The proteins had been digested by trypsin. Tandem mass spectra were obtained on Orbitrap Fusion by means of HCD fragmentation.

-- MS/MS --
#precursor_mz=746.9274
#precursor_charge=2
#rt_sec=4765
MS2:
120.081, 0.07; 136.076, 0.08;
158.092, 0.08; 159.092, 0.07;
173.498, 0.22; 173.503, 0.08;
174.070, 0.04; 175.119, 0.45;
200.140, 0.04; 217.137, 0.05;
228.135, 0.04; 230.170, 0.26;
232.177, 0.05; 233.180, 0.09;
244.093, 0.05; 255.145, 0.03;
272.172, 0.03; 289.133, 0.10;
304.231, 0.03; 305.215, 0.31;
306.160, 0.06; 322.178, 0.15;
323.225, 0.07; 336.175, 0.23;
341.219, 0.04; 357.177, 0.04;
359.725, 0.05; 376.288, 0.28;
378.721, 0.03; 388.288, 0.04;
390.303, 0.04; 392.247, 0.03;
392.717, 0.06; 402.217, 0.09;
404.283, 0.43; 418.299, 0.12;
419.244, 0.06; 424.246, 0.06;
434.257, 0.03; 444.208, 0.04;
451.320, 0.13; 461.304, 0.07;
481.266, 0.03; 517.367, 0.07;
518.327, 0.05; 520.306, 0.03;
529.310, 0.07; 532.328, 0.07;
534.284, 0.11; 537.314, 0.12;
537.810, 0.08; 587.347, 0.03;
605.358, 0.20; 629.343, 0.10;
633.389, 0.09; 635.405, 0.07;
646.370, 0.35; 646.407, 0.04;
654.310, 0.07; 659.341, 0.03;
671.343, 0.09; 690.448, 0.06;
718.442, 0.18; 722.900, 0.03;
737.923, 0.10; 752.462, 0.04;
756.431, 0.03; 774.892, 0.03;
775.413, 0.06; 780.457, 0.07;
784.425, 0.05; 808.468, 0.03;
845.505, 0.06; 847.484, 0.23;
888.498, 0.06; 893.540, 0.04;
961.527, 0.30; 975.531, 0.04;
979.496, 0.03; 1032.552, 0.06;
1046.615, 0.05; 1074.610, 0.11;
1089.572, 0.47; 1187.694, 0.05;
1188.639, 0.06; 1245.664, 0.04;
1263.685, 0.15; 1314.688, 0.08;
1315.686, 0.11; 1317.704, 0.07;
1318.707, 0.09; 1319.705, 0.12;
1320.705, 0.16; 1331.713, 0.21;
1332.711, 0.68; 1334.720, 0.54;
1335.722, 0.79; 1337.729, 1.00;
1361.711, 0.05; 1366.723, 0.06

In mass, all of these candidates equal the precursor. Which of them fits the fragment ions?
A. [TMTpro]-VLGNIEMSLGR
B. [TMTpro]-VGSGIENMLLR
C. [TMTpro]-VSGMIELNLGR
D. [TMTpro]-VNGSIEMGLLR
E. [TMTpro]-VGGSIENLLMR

[TMTpro]-VGGSIENLLMR, labeled E.

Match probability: 0.99
Marked peaks: 175.119 [y1], 306.160 [y2], 419.244 [y3], 532.328 [y4], 646.370 [y5], 775.413 [y6], 888.498 [y7], 975.531 [y8], 1032.552 [y9], 1089.572 [y10], 404.283 [b1], 461.304 [b2], 518.327 [b3], 605.358 [b4], 718.442 [b5], 847.484 [b6], 961.527 [b7], 1074.610 [b8], 1187.694 [b9], 158.092 [y1-NH3], 289.133 [y2-NH3], 402.217 [y3-NH3], 629.343 [y5-NH3], 587.347 [b4-H2O], 376.288 [a1], 690.448 [a5], 1046.615 [a8], 737.923 [precursor-H2O²⁺], 341.219 [int(NLL)], 357.177 [int(IEN)], 444.208 [int(SIEN)], 305.215 [tag ion]